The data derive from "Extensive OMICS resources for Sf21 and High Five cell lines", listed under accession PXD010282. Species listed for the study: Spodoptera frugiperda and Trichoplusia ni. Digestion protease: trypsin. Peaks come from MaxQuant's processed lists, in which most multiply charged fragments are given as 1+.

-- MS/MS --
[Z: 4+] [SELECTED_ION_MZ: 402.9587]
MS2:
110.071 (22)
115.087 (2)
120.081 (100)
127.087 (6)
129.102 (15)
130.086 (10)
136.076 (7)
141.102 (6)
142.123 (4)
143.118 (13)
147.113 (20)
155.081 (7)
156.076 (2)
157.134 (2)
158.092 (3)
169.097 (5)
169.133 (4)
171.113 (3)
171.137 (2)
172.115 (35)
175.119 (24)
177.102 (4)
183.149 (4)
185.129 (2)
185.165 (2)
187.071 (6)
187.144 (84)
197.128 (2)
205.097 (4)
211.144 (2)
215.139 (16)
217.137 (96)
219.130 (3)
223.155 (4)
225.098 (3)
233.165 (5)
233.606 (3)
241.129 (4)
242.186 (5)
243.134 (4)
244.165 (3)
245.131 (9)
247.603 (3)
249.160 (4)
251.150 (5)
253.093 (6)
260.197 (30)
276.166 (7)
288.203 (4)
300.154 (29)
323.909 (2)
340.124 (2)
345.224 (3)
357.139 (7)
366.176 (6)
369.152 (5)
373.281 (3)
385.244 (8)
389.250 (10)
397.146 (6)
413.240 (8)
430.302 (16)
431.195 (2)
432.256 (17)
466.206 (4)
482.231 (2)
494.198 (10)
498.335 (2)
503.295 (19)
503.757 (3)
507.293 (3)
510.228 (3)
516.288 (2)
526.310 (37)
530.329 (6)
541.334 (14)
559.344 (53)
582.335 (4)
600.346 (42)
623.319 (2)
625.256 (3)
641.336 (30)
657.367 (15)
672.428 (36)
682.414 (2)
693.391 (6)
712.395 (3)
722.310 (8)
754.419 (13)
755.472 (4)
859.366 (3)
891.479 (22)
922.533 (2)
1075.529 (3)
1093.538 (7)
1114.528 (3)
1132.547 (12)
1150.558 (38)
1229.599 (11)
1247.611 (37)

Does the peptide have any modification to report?
No, none.

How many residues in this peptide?
Number of residues: 14.

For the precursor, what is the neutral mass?
Evaluating 4 × (m/z − 1.00728) gives 1607.806 Da.

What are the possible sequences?
TLFPGSDHIDHLTR (99%)

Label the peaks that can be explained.
175.12	y1
276.17	y2
389.25	y3
526.31	y4
641.34	y5
754.42	y6
891.48	y7
503.76	y8^2
1093.54	y9
1150.56	y10
1247.61	y11
215.14	b2
158.09	y1-NH3
623.32	y5-H2O
1075.53	y9-H2O
1132.55	y10-H2O
1229.60	y11-H2O
197.13	b2-H2O
187.14	a2
127.09	internal PG-CO
155.08	internal PG
223.16	internal HI-CO
225.10	internal DH-CO
251.15	internal HI
253.09	internal DH
340.12	internal SDH
357.14	internal PGSD
366.18	internal DHI
397.15	internal GSDH
494.20	internal PGSDH
110.07	H immonium
120.08	F immonium

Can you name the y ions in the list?
y1, y2, y3, y4, y5, y6, y7, y8, y9, y10 and y11.

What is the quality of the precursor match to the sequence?
Theoretical m/z 402.9587; mass error +0.1 ppm.